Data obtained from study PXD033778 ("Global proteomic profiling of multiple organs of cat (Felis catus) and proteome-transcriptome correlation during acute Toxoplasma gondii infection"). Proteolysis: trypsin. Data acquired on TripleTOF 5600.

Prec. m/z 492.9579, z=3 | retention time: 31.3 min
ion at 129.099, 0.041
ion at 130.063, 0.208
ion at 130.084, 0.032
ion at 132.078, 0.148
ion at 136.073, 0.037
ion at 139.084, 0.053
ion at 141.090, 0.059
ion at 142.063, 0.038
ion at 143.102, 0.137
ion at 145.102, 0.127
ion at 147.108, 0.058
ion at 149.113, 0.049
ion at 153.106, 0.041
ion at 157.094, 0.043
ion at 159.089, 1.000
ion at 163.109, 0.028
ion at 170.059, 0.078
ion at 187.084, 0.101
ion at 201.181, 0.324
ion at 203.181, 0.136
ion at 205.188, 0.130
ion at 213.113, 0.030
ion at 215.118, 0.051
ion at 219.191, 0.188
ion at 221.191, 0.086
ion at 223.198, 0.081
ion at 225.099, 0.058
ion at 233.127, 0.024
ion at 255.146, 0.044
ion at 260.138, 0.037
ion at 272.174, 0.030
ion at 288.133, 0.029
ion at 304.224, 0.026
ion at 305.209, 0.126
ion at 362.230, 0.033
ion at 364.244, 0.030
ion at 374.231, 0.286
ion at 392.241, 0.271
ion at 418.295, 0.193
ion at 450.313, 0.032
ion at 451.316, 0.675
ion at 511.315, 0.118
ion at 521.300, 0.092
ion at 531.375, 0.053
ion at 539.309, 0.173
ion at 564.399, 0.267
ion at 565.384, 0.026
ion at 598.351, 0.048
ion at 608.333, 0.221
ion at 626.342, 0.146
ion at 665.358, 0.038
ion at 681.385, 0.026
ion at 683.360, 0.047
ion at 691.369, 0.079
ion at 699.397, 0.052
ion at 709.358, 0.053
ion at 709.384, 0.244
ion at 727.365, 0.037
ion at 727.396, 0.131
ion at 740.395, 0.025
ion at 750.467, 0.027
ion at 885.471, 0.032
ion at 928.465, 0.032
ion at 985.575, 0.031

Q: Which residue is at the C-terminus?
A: Lysine [K].

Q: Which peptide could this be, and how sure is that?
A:
1) (+304.21)-SFSTWLK(+304.21), probability 99%

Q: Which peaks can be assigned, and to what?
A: {"159.089": "immonium W", "260.138": "internal TW-28", "288.133": "internal TW", "305.209": "intact tag", "364.244": "a1", "392.241": "b1", "451.316": "y1", "511.315": "a2", "521.300": "b2-18", "539.309": "b2", "564.399": "y2", "598.351": "a3", "608.333": "b3-18", "626.342": "b3", "699.397": "a4", "709.384": "b4-18", "727.396": "b4", "750.467": "y3"}

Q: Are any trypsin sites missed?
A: None present.

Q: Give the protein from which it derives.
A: FERM domain-containing protein (MSN, A0ABI7X2K5), residues 130 to 136.

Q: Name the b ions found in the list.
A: b1, b2, b3 and b4.